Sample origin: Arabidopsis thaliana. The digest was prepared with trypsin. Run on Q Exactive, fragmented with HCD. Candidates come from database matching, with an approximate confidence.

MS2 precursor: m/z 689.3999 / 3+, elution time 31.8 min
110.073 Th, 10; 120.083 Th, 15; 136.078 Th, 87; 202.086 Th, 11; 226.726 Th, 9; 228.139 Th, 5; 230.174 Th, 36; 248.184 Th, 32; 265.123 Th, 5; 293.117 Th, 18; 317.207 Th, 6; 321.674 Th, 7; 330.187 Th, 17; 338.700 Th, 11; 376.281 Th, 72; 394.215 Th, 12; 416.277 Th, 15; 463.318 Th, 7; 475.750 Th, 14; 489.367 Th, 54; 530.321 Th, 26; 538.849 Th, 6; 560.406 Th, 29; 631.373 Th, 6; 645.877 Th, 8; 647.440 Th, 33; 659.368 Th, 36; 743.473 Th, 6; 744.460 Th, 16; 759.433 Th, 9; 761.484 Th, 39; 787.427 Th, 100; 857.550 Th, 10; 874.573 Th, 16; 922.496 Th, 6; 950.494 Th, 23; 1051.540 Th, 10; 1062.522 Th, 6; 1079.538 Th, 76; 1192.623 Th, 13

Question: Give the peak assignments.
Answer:
y1 +K(tmt): 376.28
y2 +I: 489.37
y3 +A: 560.41
y4 +S: 647.44
y5 +N: 761.48
y6 +L: 874.57
b1 +(tmt)-S: 317.21
b2 +V: 416.28
b3 +N: 530.32
b4 +E: 659.37
b5 +Q: 787.43
b6 +Y: 950.49
b7 +E: 1079.54
b8 +I: 1192.62
y5-H2O: 743.47
y5-NH3: 744.46
y6-NH3: 857.55
a4: 631.37
a5: 759.43
a6: 922.50
a7: 1051.54
internal-NS: 202.09
internal-LN: 228.14
internal-YE-CO: 265.12
internal-YE: 293.12
immonium Y: 136.08
cleaved tag: 230.17

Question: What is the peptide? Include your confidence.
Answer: (tmt)-SVNEQYEILNSAIK(tmt) (99%)

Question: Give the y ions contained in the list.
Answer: y1, y2, y3, y4, y5 and y6.

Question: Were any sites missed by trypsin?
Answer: Zero.